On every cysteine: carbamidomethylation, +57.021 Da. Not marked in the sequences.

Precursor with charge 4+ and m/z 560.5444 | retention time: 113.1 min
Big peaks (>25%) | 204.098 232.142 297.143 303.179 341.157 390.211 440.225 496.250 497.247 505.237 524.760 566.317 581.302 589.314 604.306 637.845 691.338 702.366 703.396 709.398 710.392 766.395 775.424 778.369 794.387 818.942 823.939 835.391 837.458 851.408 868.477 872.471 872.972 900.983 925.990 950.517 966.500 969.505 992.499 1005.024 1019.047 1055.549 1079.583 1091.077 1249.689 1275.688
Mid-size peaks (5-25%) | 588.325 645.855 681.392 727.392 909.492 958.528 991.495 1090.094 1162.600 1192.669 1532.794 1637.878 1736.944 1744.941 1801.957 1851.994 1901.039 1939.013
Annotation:
794.387,y8
851.408,y9 +G
232.142,z2 +TK
303.179,z3 +A
390.211,z4 +S
505.237,z5 +D
604.306,z6 +V
691.338,z7 +S
778.369,z8 +S
835.391,z9 +G
991.495,z10 +R
496.250,z10++
524.760,z11++ +G
581.302,z12++ +L
637.845,z13++ +L
702.366,z14++ +E
766.395,z15++ +Q
872.471,z17++ +LV
900.983,z18++ +G
950.517,z19++ +V
1019.047,z20++ +H
204.098,c2 +EG
341.157,c3 +H
440.225,c4 +V
497.247,c5 +G
709.398,c7 +LV
837.458,c8 +Q
966.500,c9 +E
1079.583,c10 +L
1192.669,c11 +L
1249.689,c12 +G
703.396,c13++ +R
775.424,c15++ +GS
818.942,c16++ +S
868.477,c17++ +V
925.990,c18++ +D
969.505,c19++ +S
1005.024,c20++ +A
1055.549,c21++ +T
992.499,z10+H
1162.600,z12+H
1275.688,z13+H
1532.794,z15+H
1744.941,z17+H
1801.957,z18+H
1901.039,z19+H
872.972,z17++ isotope
Peptide call: EGHVGLVQELLGRGSSVDSATK (confidence 0.99)
Precursor mass error: -5.3 ppm | Explained intensity: 86% | Bond coverage: 19 of 21

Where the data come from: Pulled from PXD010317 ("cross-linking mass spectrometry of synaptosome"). The sample is from Mus musculus. Cross-linking mass spectrometry with the MS-cleavable cross-linker DSSO was used to map protein-protein interactions and complex architecture in synaptosome and microsome fractions from mouse hippocampus and cerebellum. Each preparation was fractionated by strong cation exchange and the later, higher-charged fractions were analysed by LC-MS. Experimental condition: run type: fraction series; strain: C57BL/6; material: hippocampus; extract: synaptosome fraction; treatment: DSSO cross-linking; fraction: SCX fraction 17. Digestion was done with trypsin. Instrument: LTQ Orbitrap Elite (fragmentation by ETD).